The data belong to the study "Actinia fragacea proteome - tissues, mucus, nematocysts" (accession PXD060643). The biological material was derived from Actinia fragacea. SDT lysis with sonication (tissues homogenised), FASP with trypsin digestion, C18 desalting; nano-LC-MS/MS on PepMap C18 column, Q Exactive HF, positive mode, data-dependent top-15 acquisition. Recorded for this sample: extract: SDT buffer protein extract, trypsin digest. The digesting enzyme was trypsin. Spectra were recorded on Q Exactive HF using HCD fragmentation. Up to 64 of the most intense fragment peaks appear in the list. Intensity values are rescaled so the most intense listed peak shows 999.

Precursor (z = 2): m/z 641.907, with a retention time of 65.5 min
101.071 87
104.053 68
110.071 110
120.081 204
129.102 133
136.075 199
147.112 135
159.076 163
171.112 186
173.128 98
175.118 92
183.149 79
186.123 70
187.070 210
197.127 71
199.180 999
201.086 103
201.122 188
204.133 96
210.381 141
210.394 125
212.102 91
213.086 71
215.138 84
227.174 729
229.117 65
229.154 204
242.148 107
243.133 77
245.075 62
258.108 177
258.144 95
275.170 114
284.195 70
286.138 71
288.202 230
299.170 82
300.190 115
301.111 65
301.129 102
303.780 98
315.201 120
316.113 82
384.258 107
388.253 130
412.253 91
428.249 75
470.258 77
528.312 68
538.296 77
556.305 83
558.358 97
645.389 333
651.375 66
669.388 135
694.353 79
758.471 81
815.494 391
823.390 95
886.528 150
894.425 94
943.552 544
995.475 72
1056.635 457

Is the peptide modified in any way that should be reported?
No, none to report.

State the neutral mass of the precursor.
1281.799 Da, the result of (m/z minus 1.00728) times 2.

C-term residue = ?
It is lysine (K).

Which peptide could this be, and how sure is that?
LILGAGLSGIIAGK
How sure: almost certain, 99%

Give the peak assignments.
147.112,y(1)
204.133,y(2)
275.170,y(3)
388.253,y(4)
558.358,y(6)
645.389,y(7)
758.471,y(8)
815.494,y(9)
886.528,y(10)
943.552,y(11)
1056.635,y(12)
227.174,b(2)
129.102,y(1)-H2O
186.123,y(2)-H2O
258.144,y(3)-NH3
199.180,a(2)
171.112,int(LG)
173.128,int(LS-CO)
201.122,int(LS)
242.148,int(LGA)
284.195,int(ILG)
299.170,int(LGAG)

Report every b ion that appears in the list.
b2.

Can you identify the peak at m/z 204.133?
The signal at m/z 204.133 corresponds to y(2), namely the last 2 residues (GK), charge 1+.

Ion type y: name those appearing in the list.
y1, y2, y3, y4, y6, y7, y8, y9, y10, y11 and y12.